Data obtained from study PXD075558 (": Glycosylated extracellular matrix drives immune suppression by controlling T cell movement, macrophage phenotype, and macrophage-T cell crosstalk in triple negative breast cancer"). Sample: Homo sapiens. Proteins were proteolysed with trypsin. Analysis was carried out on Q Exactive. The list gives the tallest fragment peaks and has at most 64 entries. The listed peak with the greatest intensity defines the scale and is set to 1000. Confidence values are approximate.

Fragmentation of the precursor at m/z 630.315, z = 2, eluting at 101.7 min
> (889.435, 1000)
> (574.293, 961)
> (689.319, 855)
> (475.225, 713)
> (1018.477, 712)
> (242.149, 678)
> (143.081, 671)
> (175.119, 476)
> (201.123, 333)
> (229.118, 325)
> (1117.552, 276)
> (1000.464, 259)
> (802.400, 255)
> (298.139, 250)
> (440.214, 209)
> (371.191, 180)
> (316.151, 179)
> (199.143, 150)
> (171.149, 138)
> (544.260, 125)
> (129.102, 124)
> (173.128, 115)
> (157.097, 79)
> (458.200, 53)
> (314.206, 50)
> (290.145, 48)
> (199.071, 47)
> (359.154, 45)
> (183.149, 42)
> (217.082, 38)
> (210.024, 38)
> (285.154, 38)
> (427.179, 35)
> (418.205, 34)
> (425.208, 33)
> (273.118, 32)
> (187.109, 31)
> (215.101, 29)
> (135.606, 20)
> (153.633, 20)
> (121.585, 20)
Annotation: 129.102 is int(VG-CO), 143.081 is b1+, 157.097 is int(VG), 173.128 is int(SL-CO), 175.119 is y1+, 187.109 is int(DV-CO), 199.071 is int(ES-H2O), 201.123 is int(SL), 215.101 is int(DV), 217.082 is int(ES), 229.118 is int(VE), 242.149 is b2+, 273.118 is y2-NH3+, 285.154 is int(VGQ), 290.145 is y2+, 298.139 is int(VES-H2O), 316.151 is int(VES), 371.191 is b3+, 418.205 is y3+, 440.214 is b4-H2O+, 458.200 is y4-NH3+, 475.225 is y4+, 574.293 is y5+, 689.319 is y6+, 802.400 is y7+, 889.435 is y8+, 1000.464 is y9-H2O+, 1018.477 is y9+, 1117.552 is y10+
Candidate sequences:
1) [Carbamyl]-VVESLDVGQDR (probable, 85%)
2) something else (unlikely, 15%)
Molecular formula: C51H86N16O21
Monoisotopic mass: 1258.6153 Da
Bonds covered: 10 of 10
Source protein: Collagen alpha-3(VI) chain (COL6A3, P12111)
Position in protein: 1054-1064
Precursor neutral mass: 1258.615 Da
Order taken from the database: none